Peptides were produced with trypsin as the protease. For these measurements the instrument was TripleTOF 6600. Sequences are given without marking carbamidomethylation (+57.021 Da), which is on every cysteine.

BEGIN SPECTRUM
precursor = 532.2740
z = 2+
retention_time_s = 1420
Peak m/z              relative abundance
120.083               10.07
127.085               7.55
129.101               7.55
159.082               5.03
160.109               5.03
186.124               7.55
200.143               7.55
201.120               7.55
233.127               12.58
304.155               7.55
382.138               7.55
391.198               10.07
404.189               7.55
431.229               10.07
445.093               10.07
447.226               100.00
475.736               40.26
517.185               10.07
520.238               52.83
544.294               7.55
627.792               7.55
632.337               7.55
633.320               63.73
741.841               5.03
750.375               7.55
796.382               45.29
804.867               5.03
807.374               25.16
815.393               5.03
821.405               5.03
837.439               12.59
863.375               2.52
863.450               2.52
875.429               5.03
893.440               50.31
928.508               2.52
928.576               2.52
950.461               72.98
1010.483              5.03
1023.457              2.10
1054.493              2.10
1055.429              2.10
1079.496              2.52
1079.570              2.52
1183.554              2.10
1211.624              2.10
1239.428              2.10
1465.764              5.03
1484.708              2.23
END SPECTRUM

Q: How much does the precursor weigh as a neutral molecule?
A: M = (m/z − 1.00728) × 2 = 1062.533 Da.

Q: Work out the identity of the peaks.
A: 391.198 y3, 431.229 b4, 447.226 y7++, 475.736 y8++, 520.238 y4, 633.320 y5, 796.382 y6, 875.429 y7-H2O, 893.440 y7, 950.461 y8

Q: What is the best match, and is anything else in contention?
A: IGPYIESER
Assignment confidence: 99%

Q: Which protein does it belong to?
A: Beta-galactosidase (CEY00_Acc05054, A0A2R6RPE7), residues 113 to 121.

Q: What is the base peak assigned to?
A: The peak at m/z 447.226 is the ion y7++, which here means the last 7 residues (PYIESER), charge 2+.